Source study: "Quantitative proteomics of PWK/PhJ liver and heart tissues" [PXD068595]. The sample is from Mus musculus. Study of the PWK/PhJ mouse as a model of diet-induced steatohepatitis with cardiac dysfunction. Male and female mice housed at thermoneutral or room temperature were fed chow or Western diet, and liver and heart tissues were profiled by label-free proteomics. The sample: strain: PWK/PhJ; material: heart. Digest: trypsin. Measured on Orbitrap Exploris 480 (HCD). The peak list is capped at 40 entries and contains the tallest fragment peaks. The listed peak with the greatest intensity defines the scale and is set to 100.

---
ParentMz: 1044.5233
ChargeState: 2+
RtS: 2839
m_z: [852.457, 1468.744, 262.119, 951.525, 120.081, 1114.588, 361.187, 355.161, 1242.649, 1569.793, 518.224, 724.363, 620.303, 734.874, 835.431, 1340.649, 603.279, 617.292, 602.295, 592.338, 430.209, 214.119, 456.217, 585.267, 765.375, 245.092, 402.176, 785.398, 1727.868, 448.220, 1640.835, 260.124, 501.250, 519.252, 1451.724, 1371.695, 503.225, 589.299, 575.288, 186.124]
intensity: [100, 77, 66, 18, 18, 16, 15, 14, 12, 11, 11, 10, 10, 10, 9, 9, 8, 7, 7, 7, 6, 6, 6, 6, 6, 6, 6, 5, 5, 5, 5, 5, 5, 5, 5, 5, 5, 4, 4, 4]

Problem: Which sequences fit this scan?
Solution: FNVSATPEQYVPYSTTRK
Estimated probability: 99%

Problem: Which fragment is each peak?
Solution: 120.081 is immonium F; 186.124 is internal NV-CO; 214.119 is internal NV; 245.092 is b2-NH3; 260.124 is internal SAT; 262.119 is b2; 355.161 is internal PEQ; 361.187 is b3; 430.209 is b4-H2O; 448.220 is b4; 501.250 is b5-H2O; 518.224 is internal PEQY; 519.252 is b5; 592.338 is y5; 602.295 is b6-H2O; 603.279 is b6-NH3; 617.292 is internal PEQYV; 620.303 is b6; 734.874 is y12++; 785.398 is y13++; 835.431 is y7-NH3; 852.457 is y7; 951.525 is y8; 1114.588 is y9; 1242.649 is y10; 1371.695 is y11; 1451.724 is y12-NH3; 1468.744 is y12; 1569.793 is y13; 1640.835 is y14; 1727.868 is y15

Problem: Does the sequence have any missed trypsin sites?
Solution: 1, located after R17.

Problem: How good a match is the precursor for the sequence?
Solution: That is an error of -0.2 ppm, since the calculated m/z is 1044.5235.

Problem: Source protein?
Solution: NADH dehydrogenase [ubiquinone] 1 alpha subcomplex subunit 12 (Ndufa12, Q7TMF3), residues 115 to 132.